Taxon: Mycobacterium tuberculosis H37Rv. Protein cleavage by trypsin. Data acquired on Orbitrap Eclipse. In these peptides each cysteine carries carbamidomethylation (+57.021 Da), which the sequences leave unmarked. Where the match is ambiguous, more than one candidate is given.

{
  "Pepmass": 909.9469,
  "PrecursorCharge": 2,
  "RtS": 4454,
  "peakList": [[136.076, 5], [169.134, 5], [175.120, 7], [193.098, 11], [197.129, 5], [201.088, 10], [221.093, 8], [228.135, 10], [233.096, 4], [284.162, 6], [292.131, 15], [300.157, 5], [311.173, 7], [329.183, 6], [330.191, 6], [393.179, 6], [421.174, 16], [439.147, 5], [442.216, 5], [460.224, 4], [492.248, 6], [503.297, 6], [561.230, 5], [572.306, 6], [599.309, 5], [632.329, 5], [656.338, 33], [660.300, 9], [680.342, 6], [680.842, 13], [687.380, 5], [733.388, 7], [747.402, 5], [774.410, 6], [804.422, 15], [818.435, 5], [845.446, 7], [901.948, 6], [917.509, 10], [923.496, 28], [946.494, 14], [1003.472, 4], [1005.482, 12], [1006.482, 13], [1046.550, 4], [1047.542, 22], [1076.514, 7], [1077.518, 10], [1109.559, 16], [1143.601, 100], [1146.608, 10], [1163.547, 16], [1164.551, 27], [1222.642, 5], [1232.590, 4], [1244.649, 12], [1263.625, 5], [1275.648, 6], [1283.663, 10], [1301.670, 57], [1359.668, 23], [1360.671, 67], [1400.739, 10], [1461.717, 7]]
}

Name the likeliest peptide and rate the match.
AGVMTPVSACASGAEAIAR
Est. probability: 98%

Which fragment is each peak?
m/z 175.120: y(1)
m/z 687.380: y(7)
m/z 774.410: y(8)
m/z 845.446: y(9)
m/z 1005.482: y(10)
m/z 1076.514: y(11)
m/z 1163.547: y(12)
m/z 1359.668: y(14)
m/z 680.342: y(14)²⁺
m/z 228.135: b(3)
m/z 460.224: b(5)
m/z 656.338: b(7)
m/z 442.216: b(5)-H2O
m/z 1006.482: y(10) isotope

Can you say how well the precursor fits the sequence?
With a calculated m/z of 909.9455, the error comes to +1.6 ppm.